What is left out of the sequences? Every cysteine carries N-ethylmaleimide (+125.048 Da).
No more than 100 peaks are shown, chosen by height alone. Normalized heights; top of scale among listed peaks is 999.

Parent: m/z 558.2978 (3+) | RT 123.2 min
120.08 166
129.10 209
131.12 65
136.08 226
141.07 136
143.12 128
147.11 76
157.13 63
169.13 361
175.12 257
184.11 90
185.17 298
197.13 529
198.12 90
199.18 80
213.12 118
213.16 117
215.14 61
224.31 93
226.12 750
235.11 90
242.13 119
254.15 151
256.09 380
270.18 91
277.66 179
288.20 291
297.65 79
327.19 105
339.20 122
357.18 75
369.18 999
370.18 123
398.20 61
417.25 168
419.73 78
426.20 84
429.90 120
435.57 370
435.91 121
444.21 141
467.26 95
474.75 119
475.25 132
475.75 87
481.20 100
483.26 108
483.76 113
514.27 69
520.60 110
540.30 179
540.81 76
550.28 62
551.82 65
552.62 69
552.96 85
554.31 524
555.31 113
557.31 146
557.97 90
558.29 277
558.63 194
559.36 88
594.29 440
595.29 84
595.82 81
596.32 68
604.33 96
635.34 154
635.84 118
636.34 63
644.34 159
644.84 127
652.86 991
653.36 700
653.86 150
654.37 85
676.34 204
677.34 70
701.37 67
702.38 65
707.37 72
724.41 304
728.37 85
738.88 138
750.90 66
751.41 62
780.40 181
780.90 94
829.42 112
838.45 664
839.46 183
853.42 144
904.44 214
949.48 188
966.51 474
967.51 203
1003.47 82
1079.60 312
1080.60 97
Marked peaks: 147.11 -> y1 +K; 966.51 -> y7; 483.76 -> y7++; 1079.60 -> y8 +L; 540.30 -> y8++; 594.29 -> b5; 297.65 -> b5++; 707.37 -> b6 +L; 129.10 -> y1-H2O; 949.48 -> y7-NH3; 474.75 -> y7-H2O++; 475.25 -> y7-NH3++; 198.12 -> b2-H2O; 552.62 -> precursor-NH3+++; 136.08 -> imm Y; 475.75 -> y7-NH3++ M+1; 540.81 -> y8++ M+1; 552.96 -> precursor-NH3+++ M+1; 595.29 -> b5 M+1; 967.51 -> y7 M+1; 1080.60 -> y8 M+1
First choice: KSNYTLNLRWYSK, fairly high
Modified residues: none
Molecular formula: C77H117N21O21
Error: -1.0 ppm
Intensity explained: 19%
Residues whose order the peaks leave open: K1-T5, N7-S12

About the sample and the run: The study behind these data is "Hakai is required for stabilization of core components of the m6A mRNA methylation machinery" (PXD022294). Organism(s): Drosophila melanogaster. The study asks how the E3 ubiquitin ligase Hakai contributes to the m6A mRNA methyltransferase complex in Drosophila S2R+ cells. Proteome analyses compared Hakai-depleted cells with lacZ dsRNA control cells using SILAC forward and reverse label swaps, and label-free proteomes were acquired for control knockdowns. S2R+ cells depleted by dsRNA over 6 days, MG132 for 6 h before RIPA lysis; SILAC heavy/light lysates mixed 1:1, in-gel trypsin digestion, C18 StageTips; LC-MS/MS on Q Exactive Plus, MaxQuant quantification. The peptides come from proteins digested with trypsin. These are HCD spectra acquired on Q Exactive Plus.